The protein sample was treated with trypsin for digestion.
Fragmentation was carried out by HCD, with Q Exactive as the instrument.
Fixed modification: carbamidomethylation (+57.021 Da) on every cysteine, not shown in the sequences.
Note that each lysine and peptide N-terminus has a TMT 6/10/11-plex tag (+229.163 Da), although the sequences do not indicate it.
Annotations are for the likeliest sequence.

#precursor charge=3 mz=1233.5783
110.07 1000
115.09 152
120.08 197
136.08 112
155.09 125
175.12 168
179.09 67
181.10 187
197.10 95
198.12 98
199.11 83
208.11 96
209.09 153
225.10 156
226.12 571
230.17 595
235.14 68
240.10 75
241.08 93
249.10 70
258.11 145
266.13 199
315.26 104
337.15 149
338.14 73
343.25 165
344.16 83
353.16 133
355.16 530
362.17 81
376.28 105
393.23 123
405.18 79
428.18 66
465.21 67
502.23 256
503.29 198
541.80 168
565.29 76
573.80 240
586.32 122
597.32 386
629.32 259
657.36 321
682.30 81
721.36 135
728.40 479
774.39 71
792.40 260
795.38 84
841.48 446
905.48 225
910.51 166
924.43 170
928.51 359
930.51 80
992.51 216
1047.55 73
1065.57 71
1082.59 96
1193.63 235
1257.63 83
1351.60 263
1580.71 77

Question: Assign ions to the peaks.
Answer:
110.07 → imm. H
120.08 → imm. F
136.08 → imm. Y
175.12 → y1
230.17 → whole tag
315.26 → a1
337.15 → int(PQE-H2O)
343.25 → b1
344.16 → int(PTY-H2O)
353.16 → int(SHQ)
355.16 → int(PQE)
362.17 → int(PTY)
393.23 → y3
405.18 → int(QEF)
428.18 → int(PTND)
502.23 → int(PQEF)
503.29 → b2
565.29 → b8++
586.32 → b3-CH4SO
629.32 → b9++
657.36 → b4-CH4SO
682.30 → y5
721.36 → b4
728.40 → b5-CH4SO
792.40 → b5
795.38 → y6
841.48 → b6-CH4SO
905.48 → b6
924.43 → y7
928.51 → b7-CH4SO
992.51 → b7
1065.57 → b8-CH4SO
1193.63 → b9-CH4SO
1257.63 → b9
1351.60 → y11
1580.71 → b25-NH3++

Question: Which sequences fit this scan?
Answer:
1. LCM[Oxidation]AALSHQPQEFPTYVEPTNDEICEAFR 99%

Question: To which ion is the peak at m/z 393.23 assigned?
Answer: The peak at m/z 393.23 comes from y3, that is, the last 3 residues (AFR), charge 1+.